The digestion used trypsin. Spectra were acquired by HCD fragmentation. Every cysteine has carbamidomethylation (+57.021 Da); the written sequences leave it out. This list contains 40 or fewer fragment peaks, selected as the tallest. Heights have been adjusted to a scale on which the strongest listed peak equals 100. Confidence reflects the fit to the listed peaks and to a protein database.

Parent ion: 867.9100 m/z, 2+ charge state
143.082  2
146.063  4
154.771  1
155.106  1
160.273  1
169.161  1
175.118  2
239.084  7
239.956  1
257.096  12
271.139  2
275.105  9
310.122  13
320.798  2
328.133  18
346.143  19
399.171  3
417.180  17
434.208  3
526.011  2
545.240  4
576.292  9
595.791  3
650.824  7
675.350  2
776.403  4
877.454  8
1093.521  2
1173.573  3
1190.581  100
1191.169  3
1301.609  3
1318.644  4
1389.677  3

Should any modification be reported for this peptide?
Yes, acetylation on the N-terminus.

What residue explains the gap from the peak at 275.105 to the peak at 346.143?
They sit 71.038 apart, and that matches alanine (A) (residue mass 71.037).

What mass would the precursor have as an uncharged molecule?
Mass (neutral) 1733.805 Da, computed as (m/z − 1.00728) × 2.

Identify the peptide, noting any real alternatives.
[+42.0106]-MTAAQPSETTVGNMVR (confidence 99%)

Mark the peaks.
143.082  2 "internal AA"
146.063  4 "a1"
154.771  1 "unassigned"
155.106  1 "unassigned"
160.273  1 "unassigned"
169.161  1 "unassigned"
175.118  2 "y1"
239.084  7 "unassigned"
239.956  1 "unassigned"
257.096  12 "b2-18"
271.139  2 "internal AAQ"
275.105  9 "b2"
310.122  13 "unassigned"
320.798  2 "unassigned"
328.133  18 "b3-18"
346.143  19 "b3"
399.171  3 "b4-18"
417.180  17 "b4"
434.208  3 "unassigned"
526.011  2 "unassigned"
545.240  4 "b5"
576.292  9 "y5"
595.791  3 "y11(2+)"
650.824  7 "y12-18(2+)"
675.350  2 "unassigned"
776.403  4 "y7"
877.454  8 "y8"
1093.521  2 "y10"
1173.573  3 "unassigned"
1190.581  100 "y11"
1191.169  3 "unassigned"
1301.609  3 "y12-17"
1318.644  4 "y12"
1389.677  3 "y13"

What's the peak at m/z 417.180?
The signal at m/z 417.180 is annotated b4: the first 4 residues (MTAA), charge 1+.

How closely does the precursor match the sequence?
m/z calculated: 867.9111. Resulting error: -1.3 ppm.

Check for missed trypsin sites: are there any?
No missed cleavages.

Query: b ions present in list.
b2, b3, b4 and b5.